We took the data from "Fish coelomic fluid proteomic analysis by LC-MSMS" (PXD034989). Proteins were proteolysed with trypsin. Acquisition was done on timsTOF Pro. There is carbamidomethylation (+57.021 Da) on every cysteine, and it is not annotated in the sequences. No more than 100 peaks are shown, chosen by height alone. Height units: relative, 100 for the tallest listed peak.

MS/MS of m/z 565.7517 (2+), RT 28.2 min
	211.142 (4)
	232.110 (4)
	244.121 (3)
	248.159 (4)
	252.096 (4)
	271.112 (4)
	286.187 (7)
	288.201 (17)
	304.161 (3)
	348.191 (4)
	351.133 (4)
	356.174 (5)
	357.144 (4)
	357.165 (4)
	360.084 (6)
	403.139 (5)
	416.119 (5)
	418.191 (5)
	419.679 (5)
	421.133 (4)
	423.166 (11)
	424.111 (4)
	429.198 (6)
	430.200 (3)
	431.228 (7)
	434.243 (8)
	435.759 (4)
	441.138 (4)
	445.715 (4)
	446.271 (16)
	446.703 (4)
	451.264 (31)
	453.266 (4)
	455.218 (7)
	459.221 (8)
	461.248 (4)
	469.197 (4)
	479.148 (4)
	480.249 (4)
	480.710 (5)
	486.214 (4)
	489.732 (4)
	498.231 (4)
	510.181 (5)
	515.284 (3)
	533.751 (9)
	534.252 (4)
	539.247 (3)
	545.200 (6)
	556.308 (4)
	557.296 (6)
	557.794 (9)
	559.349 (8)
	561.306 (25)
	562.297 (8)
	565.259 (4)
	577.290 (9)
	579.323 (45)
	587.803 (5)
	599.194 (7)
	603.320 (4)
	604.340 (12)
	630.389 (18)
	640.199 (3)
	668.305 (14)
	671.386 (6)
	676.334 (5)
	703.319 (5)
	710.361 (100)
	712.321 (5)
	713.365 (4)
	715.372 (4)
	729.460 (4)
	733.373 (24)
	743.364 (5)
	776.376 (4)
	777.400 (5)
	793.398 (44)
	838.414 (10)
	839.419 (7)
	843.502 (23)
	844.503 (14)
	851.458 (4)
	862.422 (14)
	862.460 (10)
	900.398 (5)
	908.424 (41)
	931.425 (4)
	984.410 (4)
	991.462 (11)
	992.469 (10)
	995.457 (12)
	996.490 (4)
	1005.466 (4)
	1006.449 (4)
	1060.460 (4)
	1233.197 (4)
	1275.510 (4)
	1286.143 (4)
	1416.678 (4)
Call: ASDM(ox)MQYLR
Est. probability: 0.99
Chemical formula: C46H75N13O16S2
Theoretical neutral mass: 1129.4896 Da
Mass error: -0.7 ppm
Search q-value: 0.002
Peak labels: 710.361 = y5 | 579.323 = y4 | 793.398 = y6-CH4SO | 908.424 = y7-CH4SO | 451.264 = y3 | 288.201 = y2 | 995.457 = y8-CH4SO | 423.166 = int MQY | 533.751 = precursor-CH4SO++ | 434.243 = y3-NH3 | 562.297 = y4-NH3 | 429.198 = y6++ | 421.133 = b4 | 534.252 = precursor-CH4SO++ M+1